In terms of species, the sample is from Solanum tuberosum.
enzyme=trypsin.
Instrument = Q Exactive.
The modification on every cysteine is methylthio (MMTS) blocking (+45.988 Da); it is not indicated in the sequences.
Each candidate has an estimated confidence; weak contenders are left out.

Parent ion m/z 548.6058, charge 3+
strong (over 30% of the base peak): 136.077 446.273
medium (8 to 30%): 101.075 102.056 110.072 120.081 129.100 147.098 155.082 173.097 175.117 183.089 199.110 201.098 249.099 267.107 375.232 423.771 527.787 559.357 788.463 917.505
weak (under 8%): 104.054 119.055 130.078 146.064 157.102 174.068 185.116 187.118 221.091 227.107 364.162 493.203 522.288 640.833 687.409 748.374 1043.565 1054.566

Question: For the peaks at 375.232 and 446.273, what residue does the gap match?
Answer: A gap of 71.041 fits alanine (A), residue mass 71.037.

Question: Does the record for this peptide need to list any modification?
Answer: No, there is none to report.

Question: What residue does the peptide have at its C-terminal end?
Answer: R, arginine.

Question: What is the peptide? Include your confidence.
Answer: EAYPEHETQLASIR (0.99)

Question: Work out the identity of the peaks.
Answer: 102.056 -> a1, 110.072 -> immonium H, 136.077 -> immonium Y, 175.117 -> y1, 249.099 -> int EH-H2O, 267.107 -> int EH, 364.162 -> int PEH, 375.232 -> y3, 446.273 -> y4, 493.203 -> int PEHE, 527.787 -> y9²⁺, 559.357 -> y5, 640.833 -> y11²⁺, 687.409 -> y6, 788.463 -> y7, 917.505 -> y8, 1054.566 -> y9